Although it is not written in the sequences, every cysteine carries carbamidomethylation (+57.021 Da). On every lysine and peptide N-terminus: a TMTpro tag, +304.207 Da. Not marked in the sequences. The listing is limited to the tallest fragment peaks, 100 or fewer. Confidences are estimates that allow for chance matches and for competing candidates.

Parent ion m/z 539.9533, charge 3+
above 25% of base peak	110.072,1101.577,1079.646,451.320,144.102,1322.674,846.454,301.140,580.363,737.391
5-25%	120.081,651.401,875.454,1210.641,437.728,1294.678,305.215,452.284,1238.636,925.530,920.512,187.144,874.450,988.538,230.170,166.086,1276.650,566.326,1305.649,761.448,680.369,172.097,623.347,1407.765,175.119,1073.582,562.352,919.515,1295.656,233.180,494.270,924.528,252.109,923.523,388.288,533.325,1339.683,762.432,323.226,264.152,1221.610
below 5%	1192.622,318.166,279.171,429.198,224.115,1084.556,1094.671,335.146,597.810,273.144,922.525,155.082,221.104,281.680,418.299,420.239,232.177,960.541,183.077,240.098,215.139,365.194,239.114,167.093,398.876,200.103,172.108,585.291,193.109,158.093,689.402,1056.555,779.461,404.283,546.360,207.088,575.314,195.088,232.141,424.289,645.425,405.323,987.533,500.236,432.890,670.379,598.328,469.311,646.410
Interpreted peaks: 166.086 y1 +F, 279.171 y2 +I, 452.284 b1 +F, 566.326 b2 +N, 623.347 b3 +G, 680.369 b4 +G, 737.391 b5 +G, 874.450 b6 +H, 437.728 b6++, 987.533 b7 +I, 494.270 b7++, 1101.577 b8 +N, 1238.636 b9 +H, 1339.683 b10 +T, 1084.556 b8-NH3, 1221.610 b9-NH3, 424.289 a1, 846.454 a6, 1073.582 a8, 1210.641 a9, 252.109 GGH internal, 365.194 HIN internal, 110.072 immonium H, 120.081 immonium F, 305.215 whole tag
Peptide call: FNGGGHINHTIF, firm, 99%
Modifications: only the fixed ones; Elemental formula: C68[13C]7H109N19[15N]2O19; Calculated mass: 1616.8384 Da; Share of listed intensity explained: 42%; Bond coverage: 11 of 11; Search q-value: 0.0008; Protein match: Superoxide dismutase (SOD2, A0A9F5N3J9); Residues: 94-105; Taxon: Python bivittatus; Precursor neutral mass: 1616.838 Da; Cleavage: one end was not made by the enzyme; Order not shown by the fragments: none

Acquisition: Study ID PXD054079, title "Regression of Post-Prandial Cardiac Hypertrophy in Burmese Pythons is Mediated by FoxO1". The origin of the sample is Python bivittatus. Sample conditions: material: heart ventricle tissue; mixed: pooled feeding timepoints (TMT multiplex). The proteins underwent trypsin digestion. The mass spectrometer was Q Exactive HF-X. These are deconvoluted peaks, so an ion of higher charge, the precursor included, can appear at its 1+ m/z.